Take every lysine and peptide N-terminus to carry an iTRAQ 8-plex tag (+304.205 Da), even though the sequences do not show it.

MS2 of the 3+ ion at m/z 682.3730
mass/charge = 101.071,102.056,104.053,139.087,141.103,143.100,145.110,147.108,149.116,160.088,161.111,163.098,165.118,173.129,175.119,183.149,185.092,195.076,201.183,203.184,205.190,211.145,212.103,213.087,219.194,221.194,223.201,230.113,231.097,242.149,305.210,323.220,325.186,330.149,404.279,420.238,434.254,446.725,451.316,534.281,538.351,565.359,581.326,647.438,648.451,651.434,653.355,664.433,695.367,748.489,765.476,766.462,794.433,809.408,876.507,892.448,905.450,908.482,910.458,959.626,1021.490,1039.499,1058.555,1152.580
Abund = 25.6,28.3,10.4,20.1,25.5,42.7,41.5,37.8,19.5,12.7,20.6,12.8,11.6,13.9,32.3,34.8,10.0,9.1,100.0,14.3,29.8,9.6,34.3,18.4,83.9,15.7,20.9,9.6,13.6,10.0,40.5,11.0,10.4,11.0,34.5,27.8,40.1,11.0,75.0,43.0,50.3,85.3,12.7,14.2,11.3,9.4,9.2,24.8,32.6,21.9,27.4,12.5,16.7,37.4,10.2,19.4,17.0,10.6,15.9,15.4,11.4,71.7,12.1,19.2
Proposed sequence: DNFQTEIQTVNK
Confidence: 99%
Mods: only the fixed ones
Chemical formula: C75[13C]14H145N23[15N]2O29
Precursor error: -3.8 ppm
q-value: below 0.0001
Measured neutral mass: 2044.097 Da
Marked peaks:
* 101.071 = Imm-Q
* 102.056 = Imm-E
* 305.210 = cleaved tag
* 420.238 = b1
* 451.316 = y1
* 534.281 = b2
* 565.359 = y2
* 653.355 = a3
* 664.433 = y3
* 765.476 = y4
* 809.408 = b4
* 876.507 = y5-NH3
* 892.448 = b5-H2O
* 910.458 = b5
* 1021.490 = b6-H2O
* 1039.499 = b6
* 1152.580 = b7

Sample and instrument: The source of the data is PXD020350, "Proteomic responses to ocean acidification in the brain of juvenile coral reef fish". The specimen is from Acanthochromis polyacanthus. The proteins underwent trypsin digestion. The instrument in this experiment was Q Exactive HF.